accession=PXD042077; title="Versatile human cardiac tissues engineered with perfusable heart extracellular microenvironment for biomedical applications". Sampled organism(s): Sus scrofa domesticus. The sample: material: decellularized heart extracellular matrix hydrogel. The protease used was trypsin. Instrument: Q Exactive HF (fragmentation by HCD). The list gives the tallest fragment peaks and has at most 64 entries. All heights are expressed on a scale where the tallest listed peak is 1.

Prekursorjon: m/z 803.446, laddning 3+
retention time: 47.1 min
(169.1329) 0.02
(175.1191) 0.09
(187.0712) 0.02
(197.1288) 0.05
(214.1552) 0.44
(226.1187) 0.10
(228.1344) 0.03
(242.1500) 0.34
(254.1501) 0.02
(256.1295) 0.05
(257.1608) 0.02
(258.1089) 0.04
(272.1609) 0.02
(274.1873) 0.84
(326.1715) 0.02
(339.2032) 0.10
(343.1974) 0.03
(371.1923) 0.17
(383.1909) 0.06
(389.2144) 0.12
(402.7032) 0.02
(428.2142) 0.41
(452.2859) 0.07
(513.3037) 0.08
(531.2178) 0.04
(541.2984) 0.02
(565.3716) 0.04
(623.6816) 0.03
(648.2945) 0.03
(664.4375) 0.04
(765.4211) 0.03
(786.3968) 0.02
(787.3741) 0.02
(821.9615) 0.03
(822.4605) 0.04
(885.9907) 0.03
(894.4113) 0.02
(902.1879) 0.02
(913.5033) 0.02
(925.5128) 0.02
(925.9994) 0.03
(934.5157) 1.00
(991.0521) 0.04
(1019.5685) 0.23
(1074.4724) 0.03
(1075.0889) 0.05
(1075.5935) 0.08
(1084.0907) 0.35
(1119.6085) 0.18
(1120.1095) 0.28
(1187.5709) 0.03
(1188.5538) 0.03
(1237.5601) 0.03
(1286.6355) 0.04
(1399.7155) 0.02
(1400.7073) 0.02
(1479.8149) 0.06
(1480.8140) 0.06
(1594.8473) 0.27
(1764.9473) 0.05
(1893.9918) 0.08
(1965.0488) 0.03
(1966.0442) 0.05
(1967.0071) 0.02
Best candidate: (+57.02)-IAEGIPQLLIVLTADRSGDDVR (good, 90%)
Modified residues: carbamidomethylation on the N-terminus
Calculated mass: 2407.3071 Da
Stretches of unproven order: L9-D15, S17-D19
Annotation:
175.1191,y(1)
187.0712,internal EG
214.1552,a(2)
226.1187,internal PQ
242.1500,b(2)
257.1608,y(2)-NH3
258.1089,internal AEG
274.1873,y(2)
339.2032,internal IPQ
343.1974,a(3)
371.1923,b(3)
389.2144,y(3)
402.7032,y(7)²⁺
428.2142,b(4)
452.2859,internal IPQL
513.3037,a(5)
541.2984,b(5)
565.3716,internal PQLLI
648.2945,y(6)
664.4375,internal PQLLIV
765.4211,y(14)²⁺
787.3741,y(7)-NH3
821.9615,y(15)²⁺
822.4605,y(15)²⁺ isotope
885.9907,y(16)²⁺
925.5128,y(17)-H2O²⁺
925.9994,y(17)-NH3²⁺
934.5157,y(17)²⁺
991.0521,y(18)²⁺
1019.5685,y(19)²⁺
1074.4724,y(10)-NH3
1075.0889,y(20)-H2O²⁺
1075.5935,y(20)-H2O²⁺ isotope
1084.0907,y(20)²⁺
1119.6085,y(21)²⁺
1120.1095,y(21)²⁺ isotope
1187.5709,y(11)-NH3
1286.6355,y(12)-NH3
1399.7155,y(13)-NH3
1400.7073,y(13)-NH3 isotope